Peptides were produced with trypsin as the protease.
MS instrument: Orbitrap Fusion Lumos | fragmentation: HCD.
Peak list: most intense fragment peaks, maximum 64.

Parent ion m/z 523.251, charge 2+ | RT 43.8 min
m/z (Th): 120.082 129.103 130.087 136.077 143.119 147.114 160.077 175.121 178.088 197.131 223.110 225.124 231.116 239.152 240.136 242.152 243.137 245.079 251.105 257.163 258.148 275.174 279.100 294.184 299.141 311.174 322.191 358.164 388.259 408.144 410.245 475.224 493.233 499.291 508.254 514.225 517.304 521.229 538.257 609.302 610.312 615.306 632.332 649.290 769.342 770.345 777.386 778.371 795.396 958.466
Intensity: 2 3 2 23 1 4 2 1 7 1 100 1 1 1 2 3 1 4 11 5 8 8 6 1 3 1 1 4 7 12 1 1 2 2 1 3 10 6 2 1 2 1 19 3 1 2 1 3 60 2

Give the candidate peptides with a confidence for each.
1. SYYDELQK (0.99)

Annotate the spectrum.
223.110: a2 | 795.396: y6 | 136.077: Y immonium | 632.332: y5 | 408.144: internal-YDE | 251.105: b2 | 517.304: y4 | 275.174: y2 | 258.148: y2-NH3 | 388.259: y3 | 279.100: internal-YD | 521.229: internal-YDEL | 257.163: y2-H2O | 358.164: internal-DEL | 245.079: internal-DE | 147.114: y1 | 129.103: y1-H2O | 242.152: internal-LQ | 778.371: y6-NH3 | 499.291: y4-H2O | 958.466: y7 | 130.087: y1-NH3 | 777.386: y6-H2O | 615.306: y5-NH3 | 225.124: internal-EL-H2O | 243.137: internal-EL

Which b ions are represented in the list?
b2.

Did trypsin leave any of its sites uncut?
Zero.

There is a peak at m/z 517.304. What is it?
Ion: y4. m/z: 517.304. Corresponds to the last 4 residues (ELQK), charge 1+.

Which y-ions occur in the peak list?
y1, y2, y3, y4, y5, y6 and y7.